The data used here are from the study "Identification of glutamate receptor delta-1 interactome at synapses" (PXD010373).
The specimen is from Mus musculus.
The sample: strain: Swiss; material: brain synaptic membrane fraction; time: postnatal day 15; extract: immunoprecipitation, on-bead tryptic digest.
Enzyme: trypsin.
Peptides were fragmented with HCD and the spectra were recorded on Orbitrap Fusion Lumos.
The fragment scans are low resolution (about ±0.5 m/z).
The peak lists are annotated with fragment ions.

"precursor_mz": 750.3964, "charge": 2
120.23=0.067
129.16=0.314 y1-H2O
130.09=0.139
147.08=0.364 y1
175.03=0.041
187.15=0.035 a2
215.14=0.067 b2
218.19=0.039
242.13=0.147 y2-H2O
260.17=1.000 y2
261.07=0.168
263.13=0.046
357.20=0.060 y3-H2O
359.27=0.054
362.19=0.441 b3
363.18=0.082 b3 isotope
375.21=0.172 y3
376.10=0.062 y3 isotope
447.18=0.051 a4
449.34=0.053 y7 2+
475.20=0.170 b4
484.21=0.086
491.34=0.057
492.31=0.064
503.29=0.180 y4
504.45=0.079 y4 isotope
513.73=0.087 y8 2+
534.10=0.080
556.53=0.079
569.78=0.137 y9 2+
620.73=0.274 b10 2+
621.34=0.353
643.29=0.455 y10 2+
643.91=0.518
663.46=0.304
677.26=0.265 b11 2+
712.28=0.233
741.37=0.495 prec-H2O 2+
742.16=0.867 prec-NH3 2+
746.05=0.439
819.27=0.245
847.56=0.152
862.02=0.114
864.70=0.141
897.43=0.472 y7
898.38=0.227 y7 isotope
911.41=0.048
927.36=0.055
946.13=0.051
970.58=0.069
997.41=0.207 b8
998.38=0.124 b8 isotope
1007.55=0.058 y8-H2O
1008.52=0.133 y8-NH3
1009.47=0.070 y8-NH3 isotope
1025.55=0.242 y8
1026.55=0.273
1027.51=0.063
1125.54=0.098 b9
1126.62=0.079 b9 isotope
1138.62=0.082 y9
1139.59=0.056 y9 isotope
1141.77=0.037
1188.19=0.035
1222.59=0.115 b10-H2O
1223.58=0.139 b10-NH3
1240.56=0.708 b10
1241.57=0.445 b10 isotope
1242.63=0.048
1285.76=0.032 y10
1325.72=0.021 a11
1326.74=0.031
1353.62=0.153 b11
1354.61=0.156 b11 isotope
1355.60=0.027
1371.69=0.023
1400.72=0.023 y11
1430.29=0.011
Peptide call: VDFLQHQEKDIK
Reliability: 0.99
Calculated monoisotopic mass: 1498.7780 Da | Bonds covered: 9 of 11 | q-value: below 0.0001 | Protein: RNA-binding protein 26 (Rbm26, Q6NZN0) | Protein positions: 95-106 | Taxon: Mus musculus | Order not fixed by the main ion series: H6-E8